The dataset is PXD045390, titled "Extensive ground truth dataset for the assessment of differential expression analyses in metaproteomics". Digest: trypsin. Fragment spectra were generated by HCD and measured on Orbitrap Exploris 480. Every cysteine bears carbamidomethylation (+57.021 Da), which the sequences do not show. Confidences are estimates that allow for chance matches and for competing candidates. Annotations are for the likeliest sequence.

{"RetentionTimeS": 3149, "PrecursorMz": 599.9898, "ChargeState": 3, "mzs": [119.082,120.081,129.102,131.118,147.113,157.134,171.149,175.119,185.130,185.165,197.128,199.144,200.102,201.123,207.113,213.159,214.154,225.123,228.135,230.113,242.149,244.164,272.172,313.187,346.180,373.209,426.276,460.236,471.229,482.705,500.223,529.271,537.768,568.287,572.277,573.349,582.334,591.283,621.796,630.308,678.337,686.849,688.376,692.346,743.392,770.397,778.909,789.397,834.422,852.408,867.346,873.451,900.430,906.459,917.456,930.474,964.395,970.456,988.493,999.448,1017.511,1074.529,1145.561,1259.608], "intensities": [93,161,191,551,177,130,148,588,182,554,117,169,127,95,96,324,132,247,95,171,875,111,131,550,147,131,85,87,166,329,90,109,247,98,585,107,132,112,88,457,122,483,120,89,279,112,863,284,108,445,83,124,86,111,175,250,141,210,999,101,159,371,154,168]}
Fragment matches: 157.134 internal AL-CO, 175.119 y1, 185.130 internal AL, 200.102 internal QA, 214.154 a2, 225.123 b2-NH3, 228.135 internal LN, 242.149 b2, 313.187 b3, 537.768 y11++, 573.349 y5, 621.796 y13-NH3++, 630.308 y13++, 678.337 y14-NH3++, 686.849 y14++, 688.376 y6, 743.392 y15++, 770.397 y16-NH3++, 778.909 y16++, 834.422 y17-NH3++, 873.451 y8, 930.474 y9, 1017.511 y10, 1074.529 y11, 1145.561 y12, 1259.608 y13
Hits:
#1 LQALLNAGSGGQDAAQKR [firm]
PTMs: none; Precursor error: -1.0 ppm; Intensity explained: 48%; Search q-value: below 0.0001; Residues the ladder does not order: L1-Q2, G11-Q12, A14-K17
Apparently also in the isolation window: VIAQSELSPEK, charge 2, m/z 600.83; its peaks: 147.113 y1, 213.159 b2, 373.209 y3, 789.397 y7, 917.456 y8, 988.493 y9